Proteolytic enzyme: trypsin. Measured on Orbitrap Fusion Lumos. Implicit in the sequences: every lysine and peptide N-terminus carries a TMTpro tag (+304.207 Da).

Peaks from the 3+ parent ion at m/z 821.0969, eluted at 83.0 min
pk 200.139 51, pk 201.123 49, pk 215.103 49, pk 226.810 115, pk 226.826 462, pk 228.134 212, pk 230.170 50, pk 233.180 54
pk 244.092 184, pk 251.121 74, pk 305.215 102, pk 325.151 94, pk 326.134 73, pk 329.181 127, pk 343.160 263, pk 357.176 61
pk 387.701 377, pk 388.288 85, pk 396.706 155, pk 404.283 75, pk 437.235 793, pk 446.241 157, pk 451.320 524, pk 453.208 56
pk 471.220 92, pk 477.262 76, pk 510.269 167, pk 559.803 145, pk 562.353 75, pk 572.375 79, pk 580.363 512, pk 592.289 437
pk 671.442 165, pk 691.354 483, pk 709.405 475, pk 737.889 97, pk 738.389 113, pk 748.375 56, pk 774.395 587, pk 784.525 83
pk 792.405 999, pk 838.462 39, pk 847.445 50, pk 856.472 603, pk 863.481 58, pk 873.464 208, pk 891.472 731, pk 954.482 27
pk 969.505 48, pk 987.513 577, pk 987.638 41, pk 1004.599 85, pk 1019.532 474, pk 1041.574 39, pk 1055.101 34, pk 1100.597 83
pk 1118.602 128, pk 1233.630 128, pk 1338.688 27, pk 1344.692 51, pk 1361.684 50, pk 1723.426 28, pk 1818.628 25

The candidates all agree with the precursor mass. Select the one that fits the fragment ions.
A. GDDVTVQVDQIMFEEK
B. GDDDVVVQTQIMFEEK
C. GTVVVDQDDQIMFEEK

GDDVTVQVDQIMFEEK, listed as A.

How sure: high, 99%
Labelled peaks: 200.139 int(VQ-CO); 201.123 int(VT); 215.103 int(DV); 228.134 int(VQ); 244.092 int(DQ); 305.215 cleaved tag; 329.181 int(TVQ); 343.160 int(QVD); 357.176 int(DQI); 451.320 y1; 471.220 int(QVDQ); 477.262 b2; 562.353 y2-H2O; 580.363 y2; 592.289 b3; 691.354 b4; 709.405 y3; 774.395 b5-H2O; 792.405 b5; 838.462 y4-H2O; 856.472 y4; 863.481 a6; 873.464 b6-H2O; 891.472 b6; 969.505 y5-H2O; 987.513 y5; 1019.532 b7; 1100.597 y6; 1118.602 b8; 1233.630 b9; 1361.684 b10